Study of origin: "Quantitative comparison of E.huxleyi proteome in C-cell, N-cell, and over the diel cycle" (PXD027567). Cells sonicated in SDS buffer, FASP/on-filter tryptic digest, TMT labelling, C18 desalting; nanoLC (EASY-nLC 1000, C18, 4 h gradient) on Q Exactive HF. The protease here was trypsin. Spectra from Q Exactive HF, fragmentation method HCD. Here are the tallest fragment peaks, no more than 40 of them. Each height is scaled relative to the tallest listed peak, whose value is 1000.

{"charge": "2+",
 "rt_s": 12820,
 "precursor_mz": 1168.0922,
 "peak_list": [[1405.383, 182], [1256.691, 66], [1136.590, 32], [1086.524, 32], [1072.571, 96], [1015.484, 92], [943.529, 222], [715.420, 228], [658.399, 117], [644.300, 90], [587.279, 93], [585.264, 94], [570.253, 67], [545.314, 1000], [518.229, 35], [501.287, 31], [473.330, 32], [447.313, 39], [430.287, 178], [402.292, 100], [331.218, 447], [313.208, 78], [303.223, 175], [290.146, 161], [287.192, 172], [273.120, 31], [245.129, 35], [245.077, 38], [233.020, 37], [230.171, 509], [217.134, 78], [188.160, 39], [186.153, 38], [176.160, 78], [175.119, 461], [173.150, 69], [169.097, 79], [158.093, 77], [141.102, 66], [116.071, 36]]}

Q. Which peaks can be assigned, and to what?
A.
175.12	y1 +R
290.15	y2 +D
587.28	y5 +PAE
331.22	b1 +[TMT6plex]-T
430.29	b2 +V
545.31	b3 +D
658.40	b4 +L
715.42	b5 +G
943.53	b7 +LD
1072.57	b8 +E
1256.69	b10 +IA
158.09	y1-NH3
273.12	y2-NH3
570.25	y5-NH3
1015.48	y9-CH4SO
1086.52	y10-CH4SO
303.22	a1
402.29	a2
141.10	internal-AP-CO
169.10	internal-AP
217.13	internal-PF-CO
245.08	internal-DE
245.13	internal-PF
230.17	intact tag

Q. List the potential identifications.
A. [TMT6plex]-TVDLGLDEIAPFTM[Oxidation]PAEDR
Est. probability: 99%

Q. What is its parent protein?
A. GS catalytic domain-containing protein (EHUX00137_LOCUS23940, A0A7S3SNW3), residues 462 to 480; the same sequence is also encoded elsewhere (other genes: 1).

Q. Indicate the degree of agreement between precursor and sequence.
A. Computed m/z 1168.0881, giving +3.5 ppm error.